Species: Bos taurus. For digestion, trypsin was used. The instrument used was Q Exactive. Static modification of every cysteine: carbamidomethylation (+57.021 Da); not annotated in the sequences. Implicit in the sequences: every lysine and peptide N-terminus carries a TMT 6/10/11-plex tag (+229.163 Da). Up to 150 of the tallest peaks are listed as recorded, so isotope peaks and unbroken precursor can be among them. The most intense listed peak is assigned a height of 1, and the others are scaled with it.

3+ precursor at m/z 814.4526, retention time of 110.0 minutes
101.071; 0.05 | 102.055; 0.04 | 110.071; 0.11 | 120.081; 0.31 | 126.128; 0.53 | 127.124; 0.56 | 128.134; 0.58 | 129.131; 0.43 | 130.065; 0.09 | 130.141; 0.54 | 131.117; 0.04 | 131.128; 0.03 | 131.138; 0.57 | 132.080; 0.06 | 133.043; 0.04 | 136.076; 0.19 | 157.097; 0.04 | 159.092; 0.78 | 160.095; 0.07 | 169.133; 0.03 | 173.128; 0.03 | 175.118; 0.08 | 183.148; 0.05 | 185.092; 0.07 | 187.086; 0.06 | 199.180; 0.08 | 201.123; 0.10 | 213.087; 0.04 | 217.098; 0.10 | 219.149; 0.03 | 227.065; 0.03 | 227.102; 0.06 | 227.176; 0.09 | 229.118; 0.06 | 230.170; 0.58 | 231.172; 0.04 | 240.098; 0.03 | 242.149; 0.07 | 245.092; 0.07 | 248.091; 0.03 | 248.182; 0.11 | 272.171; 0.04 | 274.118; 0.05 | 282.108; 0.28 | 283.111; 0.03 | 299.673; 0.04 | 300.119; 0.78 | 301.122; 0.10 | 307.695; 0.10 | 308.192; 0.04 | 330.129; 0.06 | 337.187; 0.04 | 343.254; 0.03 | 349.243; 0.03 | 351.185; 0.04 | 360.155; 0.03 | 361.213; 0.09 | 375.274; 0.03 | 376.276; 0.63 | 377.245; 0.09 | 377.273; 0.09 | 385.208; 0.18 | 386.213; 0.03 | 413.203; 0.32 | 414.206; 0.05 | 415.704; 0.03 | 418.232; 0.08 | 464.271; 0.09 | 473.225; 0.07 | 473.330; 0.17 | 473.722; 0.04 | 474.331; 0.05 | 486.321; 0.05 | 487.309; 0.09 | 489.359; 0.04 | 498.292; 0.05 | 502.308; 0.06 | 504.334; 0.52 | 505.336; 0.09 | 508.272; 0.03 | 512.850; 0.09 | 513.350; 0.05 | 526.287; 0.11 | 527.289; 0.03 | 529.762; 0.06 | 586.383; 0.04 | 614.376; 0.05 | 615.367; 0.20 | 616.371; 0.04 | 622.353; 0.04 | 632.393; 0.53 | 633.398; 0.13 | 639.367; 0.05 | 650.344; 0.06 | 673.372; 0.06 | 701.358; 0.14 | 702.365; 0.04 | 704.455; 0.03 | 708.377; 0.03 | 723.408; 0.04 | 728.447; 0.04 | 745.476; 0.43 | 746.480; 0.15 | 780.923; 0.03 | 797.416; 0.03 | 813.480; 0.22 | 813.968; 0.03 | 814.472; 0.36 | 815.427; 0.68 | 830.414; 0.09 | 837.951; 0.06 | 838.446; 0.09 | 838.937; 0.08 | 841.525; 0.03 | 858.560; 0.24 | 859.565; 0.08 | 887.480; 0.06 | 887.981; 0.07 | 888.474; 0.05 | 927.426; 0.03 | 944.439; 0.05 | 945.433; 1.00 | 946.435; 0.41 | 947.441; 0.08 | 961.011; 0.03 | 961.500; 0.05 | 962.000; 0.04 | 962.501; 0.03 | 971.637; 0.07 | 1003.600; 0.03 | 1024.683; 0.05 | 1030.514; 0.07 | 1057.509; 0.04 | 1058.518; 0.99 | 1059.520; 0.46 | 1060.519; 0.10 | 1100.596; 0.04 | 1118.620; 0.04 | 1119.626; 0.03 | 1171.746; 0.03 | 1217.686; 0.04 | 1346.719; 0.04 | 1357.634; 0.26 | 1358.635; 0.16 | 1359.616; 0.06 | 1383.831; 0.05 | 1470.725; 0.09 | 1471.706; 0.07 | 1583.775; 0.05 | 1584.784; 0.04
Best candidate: MGPWEDIPSDLLLLQQK (prob. 0.99)
Mods: only the fixed ones; Molecular formula: C106[13C]8H183N23[15N]2O31S; Monoisotopic mass: 2440.3442 Da; Mass error: -3.4 ppm; Share of listed intensity explained: 71%; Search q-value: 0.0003; From protein: Coagulation factor V (F5, Q28107); Protein positions: 908-924; Species: Bos taurus; Observed mass: 2440.336 Da
Marked peaks: Imm-Q = 101.07; Imm-E = 102.06; reporter = 126.13; reporter = 127.12; reporter = 128.13; reporter = 129.13; reporter = 130.14; reporter = 131.14; internal PS-28 = 157.10; Imm-W = 159.09; Imm-W iso1 = 160.10; internal PS = 185.09; internal LL-28 = 199.18; internal DI-28 = 201.12; internal LL = 227.18; internal DI = 229.12; cleaved tag = 230.17; cleaved tag iso1 = 231.17; internal LQ = 242.15; internal PSD-18 = 282.11; internal PSD-18 iso1 = 283.11; internal PSD = 300.12; internal PSD iso1 = 301.12; y3-17^2+ = 308.19; b1 = 361.21; y1 = 376.28; internal DIPS = 413.20; internal DIPS iso1 = 414.21; b2 = 418.23; y6^2+ = 486.32; y2-17 = 487.31; y2 = 504.33; y2 iso1 = 505.34; internal PSDLL = 526.29; internal PSDLL iso1 = 527.29; y3-17 = 615.37; y3-17 iso1 = 616.37; y3 = 632.39; y3 iso1 = 633.40; internal PSDLLL = 639.37; a4 = 673.37; b4 = 701.36; b4 iso1 = 702.37; y4-17 = 728.45; y4 = 745.48; y4 iso1 = 746.48; b5 = 830.41; y5-17 = 841.53; y5 = 858.56; y5 iso1 = 859.57; b6-18 = 927.43; b6 = 945.43; b6 iso1 = 946.44; b6 iso2 = 947.44; y6 = 971.64; b7 = 1058.52; b7 iso1 = 1059.52; b7 iso2 = 1060.52; b10 = 1357.63; b10 iso1 = 1358.64; y10 = 1383.83; b11 = 1470.73; b12 = 1583.78; b12 iso1 = 1584.78